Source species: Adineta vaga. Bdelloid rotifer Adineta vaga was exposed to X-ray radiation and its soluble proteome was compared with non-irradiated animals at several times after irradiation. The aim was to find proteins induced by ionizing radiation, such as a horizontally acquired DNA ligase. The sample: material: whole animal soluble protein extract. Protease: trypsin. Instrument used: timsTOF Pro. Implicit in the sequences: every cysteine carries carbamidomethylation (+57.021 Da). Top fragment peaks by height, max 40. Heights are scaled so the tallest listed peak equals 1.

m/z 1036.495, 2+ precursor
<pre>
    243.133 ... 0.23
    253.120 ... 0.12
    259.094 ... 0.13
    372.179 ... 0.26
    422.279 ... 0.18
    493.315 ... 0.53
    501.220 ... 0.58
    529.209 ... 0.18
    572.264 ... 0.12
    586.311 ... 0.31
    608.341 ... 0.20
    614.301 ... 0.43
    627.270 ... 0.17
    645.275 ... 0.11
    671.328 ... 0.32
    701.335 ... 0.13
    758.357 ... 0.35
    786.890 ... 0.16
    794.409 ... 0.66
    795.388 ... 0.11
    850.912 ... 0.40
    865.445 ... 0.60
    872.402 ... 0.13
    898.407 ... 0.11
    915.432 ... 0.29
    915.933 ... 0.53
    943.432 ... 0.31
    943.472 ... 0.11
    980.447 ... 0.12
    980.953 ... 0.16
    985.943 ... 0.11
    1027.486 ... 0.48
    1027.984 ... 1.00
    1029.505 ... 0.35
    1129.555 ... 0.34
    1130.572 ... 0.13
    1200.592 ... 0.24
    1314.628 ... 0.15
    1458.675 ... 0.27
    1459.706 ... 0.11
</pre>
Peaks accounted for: 422.28 y3 +FKK, 493.32 y4 +A, 608.34 y5 +D, 794.41 y7 +GE, 865.45 y8 +A, 1129.56 y10 +TY, 1200.59 y11 +A, 1314.63 y12 +N, 701.34 y13^2+ +S, 1458.68 y14 +G, 850.91 y16^2+ +EL, 915.43 y17^2+ +E, 243.13 b2 +IE, 372.18 b3 +E, 501.22 b4 +E, 614.30 b5 +L, 671.33 b6 +G, 758.36 b7 +S, 872.40 b8 +N, 943.43 b9 +A, 586.31 a5, 1027.49 precursor-H2O^2+, 1027.98 precursor-NH3^2+, 259.09 internal EE, 915.93 y17^2+ isotope
What it could be:
#1 IEEELGSNATYAGEDAFKK	0.99
Mods: none; Molecular formula: C90H138N22O34; Share of listed intensity explained: 81%; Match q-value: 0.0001; Neutral mass: 2070.975 Da; Order not fixed by the main ion series: I1-E2, T10-Y11, G13-E14, F17-K19